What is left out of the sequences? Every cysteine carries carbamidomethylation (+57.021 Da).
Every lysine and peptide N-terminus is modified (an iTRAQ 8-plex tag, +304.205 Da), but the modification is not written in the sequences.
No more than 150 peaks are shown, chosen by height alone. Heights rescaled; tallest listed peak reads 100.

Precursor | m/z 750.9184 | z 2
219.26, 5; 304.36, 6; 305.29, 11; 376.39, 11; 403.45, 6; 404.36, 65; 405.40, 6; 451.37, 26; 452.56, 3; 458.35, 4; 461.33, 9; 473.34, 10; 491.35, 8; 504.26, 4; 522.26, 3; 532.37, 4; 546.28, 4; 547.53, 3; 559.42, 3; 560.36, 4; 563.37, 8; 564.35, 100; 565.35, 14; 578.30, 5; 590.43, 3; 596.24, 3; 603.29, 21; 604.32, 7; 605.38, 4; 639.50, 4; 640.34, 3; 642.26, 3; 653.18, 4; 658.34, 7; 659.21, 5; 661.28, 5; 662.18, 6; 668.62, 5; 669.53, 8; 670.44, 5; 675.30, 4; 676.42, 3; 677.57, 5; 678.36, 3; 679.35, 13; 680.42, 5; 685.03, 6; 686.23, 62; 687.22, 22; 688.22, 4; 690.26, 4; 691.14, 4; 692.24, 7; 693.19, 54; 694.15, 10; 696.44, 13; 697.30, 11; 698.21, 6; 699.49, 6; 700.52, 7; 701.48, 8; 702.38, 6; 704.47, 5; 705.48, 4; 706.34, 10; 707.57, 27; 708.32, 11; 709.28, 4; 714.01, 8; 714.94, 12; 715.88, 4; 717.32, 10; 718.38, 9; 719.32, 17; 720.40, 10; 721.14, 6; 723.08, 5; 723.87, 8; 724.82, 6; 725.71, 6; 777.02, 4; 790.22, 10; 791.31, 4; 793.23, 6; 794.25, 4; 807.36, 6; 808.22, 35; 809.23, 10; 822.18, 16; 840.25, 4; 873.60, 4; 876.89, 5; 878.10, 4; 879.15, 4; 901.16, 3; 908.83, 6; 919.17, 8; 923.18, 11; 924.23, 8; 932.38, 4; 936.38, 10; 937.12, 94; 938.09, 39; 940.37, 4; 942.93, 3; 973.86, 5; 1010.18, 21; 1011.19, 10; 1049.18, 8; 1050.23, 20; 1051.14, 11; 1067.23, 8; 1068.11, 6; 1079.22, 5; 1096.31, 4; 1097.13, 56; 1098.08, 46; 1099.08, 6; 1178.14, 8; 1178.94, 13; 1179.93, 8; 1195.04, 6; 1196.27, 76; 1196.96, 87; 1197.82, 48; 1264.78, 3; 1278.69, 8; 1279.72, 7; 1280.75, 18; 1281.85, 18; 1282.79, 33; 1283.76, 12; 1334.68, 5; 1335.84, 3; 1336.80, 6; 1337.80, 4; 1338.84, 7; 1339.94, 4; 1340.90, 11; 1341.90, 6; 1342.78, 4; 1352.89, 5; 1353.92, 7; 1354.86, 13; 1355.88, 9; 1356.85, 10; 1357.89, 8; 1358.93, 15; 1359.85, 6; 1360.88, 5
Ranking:
1. VSSDEDLK (0.99)
PTMs: only the fixed ones
Formula: C50[13C]14H109N15[15N]2O23
Calculated monoisotopic mass: 1499.8293 Da
Error: -4.7 ppm
Cleavages seen: 7 of 7
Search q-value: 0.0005
Neutral mass: 1499.822 Da
Order not fixed by the main ion series: none
Peak assignments:
y4²⁺ or b1	404.36
y2	564.35
y2 iso1	565.35
y3-NH3	662.18
y3	679.35
y3 iso1	680.42
b4	693.19
b4 iso1	694.15
y4-H2O	790.22
y4	808.22
y4 iso1	809.23
b5	822.18
b6-H2O	919.17
y5	923.18
y5 iso1	924.23
b6	937.12
b6 iso1	938.09
y6	1010.18
y6 iso1	1011.19
b7	1050.23
b7 iso1	1051.14
y7	1097.13
y7 iso1	1098.08

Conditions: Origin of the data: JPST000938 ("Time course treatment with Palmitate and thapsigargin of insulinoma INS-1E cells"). The sample was sourced from Rattus rattus. Conditions of this sample: material: INS-1E insulinoma cells; strain: INS-1E. The protease here was trypsin. Instrument used: LTQ Orbitrap Velos. Fragmentation used: CID. Fragment m/z values are accurate only to about 0.5.